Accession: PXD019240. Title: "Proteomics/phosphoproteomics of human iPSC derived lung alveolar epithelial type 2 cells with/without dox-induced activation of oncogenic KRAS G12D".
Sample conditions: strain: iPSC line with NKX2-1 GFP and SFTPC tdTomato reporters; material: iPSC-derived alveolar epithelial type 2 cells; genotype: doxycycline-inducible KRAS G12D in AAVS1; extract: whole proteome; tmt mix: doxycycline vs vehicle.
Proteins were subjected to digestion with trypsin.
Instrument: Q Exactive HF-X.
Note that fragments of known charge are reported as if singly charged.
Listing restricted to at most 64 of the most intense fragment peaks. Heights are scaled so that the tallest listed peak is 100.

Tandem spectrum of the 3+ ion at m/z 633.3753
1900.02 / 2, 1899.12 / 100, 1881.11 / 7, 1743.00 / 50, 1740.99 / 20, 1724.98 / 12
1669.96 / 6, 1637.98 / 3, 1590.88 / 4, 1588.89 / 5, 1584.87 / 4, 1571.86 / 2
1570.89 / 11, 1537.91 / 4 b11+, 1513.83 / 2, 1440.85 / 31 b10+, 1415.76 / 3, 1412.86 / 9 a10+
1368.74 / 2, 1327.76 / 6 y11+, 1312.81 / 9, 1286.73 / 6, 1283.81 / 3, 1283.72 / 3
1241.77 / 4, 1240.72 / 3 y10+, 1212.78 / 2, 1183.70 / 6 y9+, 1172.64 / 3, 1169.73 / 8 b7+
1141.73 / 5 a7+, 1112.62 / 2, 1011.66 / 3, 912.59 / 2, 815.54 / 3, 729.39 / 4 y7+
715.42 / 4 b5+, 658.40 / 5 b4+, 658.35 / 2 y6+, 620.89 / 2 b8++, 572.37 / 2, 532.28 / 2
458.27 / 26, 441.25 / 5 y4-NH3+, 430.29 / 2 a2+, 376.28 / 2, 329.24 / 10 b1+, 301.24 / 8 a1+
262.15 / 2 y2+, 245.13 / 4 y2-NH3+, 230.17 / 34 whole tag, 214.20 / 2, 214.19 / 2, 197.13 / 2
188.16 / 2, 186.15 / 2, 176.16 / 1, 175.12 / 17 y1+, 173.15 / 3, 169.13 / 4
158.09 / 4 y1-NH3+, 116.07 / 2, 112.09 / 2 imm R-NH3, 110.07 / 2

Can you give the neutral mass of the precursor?
A neutral mass of 1897.104 Da follows from (m/z − 1.00728) × 3.

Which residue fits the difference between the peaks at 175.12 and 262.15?
Peak-to-peak difference 87.03; matches serine (S), residue mass 87.03.

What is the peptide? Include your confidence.
[TMT6plex]-VELSGPK[TMT6plex]AAEPVSR (high)

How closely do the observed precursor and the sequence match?
Against the calculated m/z of 633.3752, the error is +0.1 ppm.

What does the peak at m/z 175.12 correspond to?
The peak at m/z 175.12 is the ion y1+, which here means the last residue (R), charge 1+.

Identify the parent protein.
Septin-9 (SEPTIN9, Q9UHD8), residues 93 to 106.

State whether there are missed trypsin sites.
1: after K7.